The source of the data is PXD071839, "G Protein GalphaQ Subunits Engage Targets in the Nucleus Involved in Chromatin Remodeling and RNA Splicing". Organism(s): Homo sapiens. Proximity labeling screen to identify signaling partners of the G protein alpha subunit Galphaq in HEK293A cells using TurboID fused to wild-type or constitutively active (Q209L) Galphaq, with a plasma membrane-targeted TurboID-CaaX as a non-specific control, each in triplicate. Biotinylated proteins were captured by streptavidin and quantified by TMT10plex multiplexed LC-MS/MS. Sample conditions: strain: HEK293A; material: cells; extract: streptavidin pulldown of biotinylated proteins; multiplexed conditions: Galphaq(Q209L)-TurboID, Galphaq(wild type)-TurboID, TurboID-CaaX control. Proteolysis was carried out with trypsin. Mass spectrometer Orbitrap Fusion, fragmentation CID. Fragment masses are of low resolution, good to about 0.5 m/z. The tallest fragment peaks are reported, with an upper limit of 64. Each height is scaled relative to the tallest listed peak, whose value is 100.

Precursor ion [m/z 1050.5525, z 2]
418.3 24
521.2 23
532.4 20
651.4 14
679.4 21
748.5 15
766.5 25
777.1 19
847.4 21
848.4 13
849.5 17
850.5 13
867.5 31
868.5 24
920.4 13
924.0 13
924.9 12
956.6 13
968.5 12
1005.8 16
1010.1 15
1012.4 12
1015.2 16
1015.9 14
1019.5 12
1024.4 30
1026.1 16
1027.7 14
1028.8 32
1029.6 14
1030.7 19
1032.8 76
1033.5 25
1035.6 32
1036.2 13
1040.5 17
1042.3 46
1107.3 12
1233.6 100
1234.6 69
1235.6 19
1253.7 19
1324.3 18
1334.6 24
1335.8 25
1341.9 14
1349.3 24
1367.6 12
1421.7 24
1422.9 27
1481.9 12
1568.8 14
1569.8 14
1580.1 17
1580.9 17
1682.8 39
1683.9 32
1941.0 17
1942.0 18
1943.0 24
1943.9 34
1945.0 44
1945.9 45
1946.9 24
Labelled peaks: 521.2 y4 | 847.4 y7 +NIV | 1035.6 y9 +ST | 1233.6 y11 +PT | 1334.6 y12 +T | 1421.7 y13 +S | 1568.8 y14 +F | 1682.8 y15 +N | 418.3 b1 +[+304.2071]-L | 532.4 b2 +N | 679.4 b3 +F | 766.5 b4 +S | 867.5 b5 +T | 1253.7 b9 | 1367.6 b10 +N | 748.5 b4-H2O | 849.5 b5-H2O | 651.4 a3 | 848.4 y7 iso1 | 1234.6 y11 iso1 | 1422.9 y13 iso1 | 1569.8 y14 iso1 | 1683.9 y15 iso1
Assignment: [+304.2071]-LNFSTPTSTNIVSVC[+57.0215]R (99%)
PTMs: a TMTpro tag on the N-terminus and carbamidomethylation on C15
Share of listed intensity explained: 42%
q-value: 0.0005
Protein match: Phosphoribosylformylglycinamidine synthase (PFAS, O15067)
Species: Homo sapiens
Observed mass: 2099.090 Da
Stretches of unproven order: P6-T7, S8-T9, I11-V12, S13-R16